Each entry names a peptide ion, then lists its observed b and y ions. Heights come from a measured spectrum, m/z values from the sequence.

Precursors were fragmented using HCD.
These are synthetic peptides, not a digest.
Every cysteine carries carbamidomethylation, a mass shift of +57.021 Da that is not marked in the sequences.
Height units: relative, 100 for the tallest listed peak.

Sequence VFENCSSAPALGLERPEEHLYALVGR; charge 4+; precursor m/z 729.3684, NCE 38
<pre>
- (175.119 26%) "y1"
- (232.140 7%) "y2"
- (247.144 32%) "b2"
- (331.209 9%) "y3"
- (376.187 5%) "b3"
- (444.293 13%) "y4"
- (490.230 4%) "b4"
- (515.330 25%) "y5"
- (618.007 3%) "y16^3"
- (642.341 5%) "y11^2"
- (674.037 11%) "y18^3"
- (678.393 51%) "y6"
- (720.391 19%) "y12^2"
- (784.913 7%) "y13^2"
- (791.477 22%) "y7"
- (841.455 9%) "y14^2"
- (869.965 61%) "y15^2"
- (926.507 41%) "y16^2"
- (928.536 14%) "y8"
- (962.026 33%) "y17^2"
- (1010.552 100%) "y18^2"
- (1046.071 15%) "y19^2"
- (1057.579 7%) "y9"
- (1089.587 22%) "y20^2"
- (1133.103 18%) "y21^2"
- (1213.118 3%) "y22^2"
- (1283.674 20%) "y11"
</pre>

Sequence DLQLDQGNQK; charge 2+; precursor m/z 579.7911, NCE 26
<pre>
- (147.113 10%) "y1"
- (229.118 45%) "b2"
- (275.171 6%) "y2"
- (345.164 4%) "y6^2"
- (357.177 67%) "b3"
- (389.214 7%) "y3"
- (446.236 29%) "y4"
- (465.736 41%) "y8^2"
- (470.261 12%) "b4"
- (522.278 4%) "y9^2"
- (574.294 26%) "y5"
- (585.288 4%) "b5"
- (689.321 80%) "y6"
- (713.346 3%) "b6"
- (770.368 2%) "b7"
- (802.405 100%) "y7"
- (930.464 34%) "y8"
- (1012.469 2%) "b9"
</pre>

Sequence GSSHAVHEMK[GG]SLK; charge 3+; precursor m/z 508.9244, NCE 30
<pre>
- (145.061 24%) "b2"
- (147.113 48%) "y1"
- (260.197 9%) "y2"
- (338.662 75%) "b7^2"
- (347.229 20%) "y3"
- (360.707 3%) "y5^2"
- (369.152 13%) "b4"
- (403.183 68%) "b8^2"
- (425.229 5%) "y6^2"
- (440.189 24%) "b5"
- (468.703 7%) "b9^2"
- (493.758 59%) "y7^2"
- (539.257 29%) "b6"
- (543.292 17%) "y8^2"
- (578.811 67%) "y9^2"
- (589.367 40%) "y4"
- (589.772 19%) "b10^2"
- (633.288 23%) "b11^2"
- (647.340 95%) "y10^2"
- (676.316 31%) "b7"
- (689.830 19%) "b12^2"
- (690.856 100%) "y11^2"
- (720.407 69%) "y5"
- (734.372 11%) "y12^2"
- (805.359 8%) "b8"
- (849.450 73%) "y6"
- (936.399 8%) "b9"
- (986.509 15%) "y7"
- (1085.577 9%) "y8"
- (1156.614 7%) "y9"
</pre>

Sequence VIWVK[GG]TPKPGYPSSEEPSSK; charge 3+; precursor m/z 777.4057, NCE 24
<pre>
- (213.160 15%) "b2"
- (399.239 15%) "b3"
- (418.230 8%) "y4"
- (474.219 9%) "y9^2"
- (498.307 4%) "b4"
- (632.788 6%) "y12^2"
- (745.362 14%) "y14^2"
- (795.886 26%) "y15^2"
- (841.493 4%) "b6"
- (916.955 62%) "y16^2"
- (947.432 14%) "y9"
- (966.489 43%) "y17^2"
- (1059.529 100%) "y18^2"
- (1116.071 5%) "y19^2"
- (1264.569 4%) "y12"
</pre>

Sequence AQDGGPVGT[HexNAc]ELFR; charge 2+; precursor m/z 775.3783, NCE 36
<pre>
- (175.119 52%) "y1"
- (200.103 99%) "b2"
- (315.130 22%) "b3"
- (322.187 28%) "y2"
- (429.173 11%) "b5"
- (435.271 54%) "y3"
- (564.314 27%) "y4"
- (625.294 10%) "b7"
- (868.441 7%) "y5"
- (925.463 57%) "y6"
- (1024.531 4%) "y7"
- (1121.584 87%) "y8"
- (1178.605 26%) "y9"
- (1235.627 72%) "y10"
- (1350.654 100%) "y11"
</pre>

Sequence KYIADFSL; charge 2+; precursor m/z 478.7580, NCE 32
<pre>
- (132.102 100%) "y1"
- (219.134 67%) "y2"
- (292.166 8%) "b2"
- (405.250 22%) "b3"
- (476.287 20%) "b4"
- (591.314 56%) "b5"
- (738.382 51%) "b6"
- (825.414 28%) "b7"
</pre>

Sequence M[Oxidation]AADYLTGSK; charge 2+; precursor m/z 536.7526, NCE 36
<pre>
- (147.113 27%) "y1"
- (219.080 62%) "b2"
- (234.145 25%) "y2"
- (290.117 22%) "b3"
- (291.166 64%) "y3"
- (392.214 100%) "y4"
- (405.144 7%) "b4"
- (505.298 41%) "y5"
- (568.207 2%) "b5"
- (668.361 44%) "y6"
- (783.388 53%) "y7"
- (854.425 68%) "y8"
- (925.463 27%) "y9"
</pre>

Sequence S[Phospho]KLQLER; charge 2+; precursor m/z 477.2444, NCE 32
<pre>
- (175.119 31%) "y1"
- (269.125 1%) "b4^2"
- (304.162 5%) "y2"
- (329.698 3%) "y5^2"
- (393.745 5%) "y6^2"
- (417.246 19%) "y3"
- (545.304 100%) "y4"
- (658.388 81%) "y5"
- (786.483 2%) "y6"
</pre>